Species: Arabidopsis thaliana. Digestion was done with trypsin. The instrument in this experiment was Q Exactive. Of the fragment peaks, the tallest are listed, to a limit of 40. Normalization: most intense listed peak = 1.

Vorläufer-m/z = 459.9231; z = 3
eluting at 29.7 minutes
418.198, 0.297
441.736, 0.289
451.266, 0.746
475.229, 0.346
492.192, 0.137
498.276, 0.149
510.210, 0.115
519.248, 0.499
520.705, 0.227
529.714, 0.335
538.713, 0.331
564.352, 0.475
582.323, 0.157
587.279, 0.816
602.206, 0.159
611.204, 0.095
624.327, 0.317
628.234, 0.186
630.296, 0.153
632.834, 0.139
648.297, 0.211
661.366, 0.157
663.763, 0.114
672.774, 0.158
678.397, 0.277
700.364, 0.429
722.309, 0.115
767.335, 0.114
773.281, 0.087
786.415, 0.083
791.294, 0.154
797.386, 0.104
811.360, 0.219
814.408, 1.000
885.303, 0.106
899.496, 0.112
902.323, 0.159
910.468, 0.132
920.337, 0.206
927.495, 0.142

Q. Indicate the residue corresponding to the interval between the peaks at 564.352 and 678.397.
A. The gap equals 114.045 and corresponds to asparagine (N), which has a residue mass of 114.043.

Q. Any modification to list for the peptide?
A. No modifications to list.

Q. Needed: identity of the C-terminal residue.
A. Arginine (R)

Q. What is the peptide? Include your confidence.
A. LDRSDLNLLYR (near certain, 99%)

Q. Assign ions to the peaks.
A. 814.408: b7; 587.279: b5; 451.266: y3; 564.352: y4; 700.364: b6; 624.327: y10-NH3²⁺; 678.397: y5; 661.366: y5-NH3; 927.495: b8; 632.834: y10²⁺; 910.468: b8-NH3; 899.496: a8; 797.386: b7-NH3; 786.415: a7

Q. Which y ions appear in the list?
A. y3, y4, y5 and y10.

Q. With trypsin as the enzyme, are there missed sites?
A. Number missed: 1, directly after R3.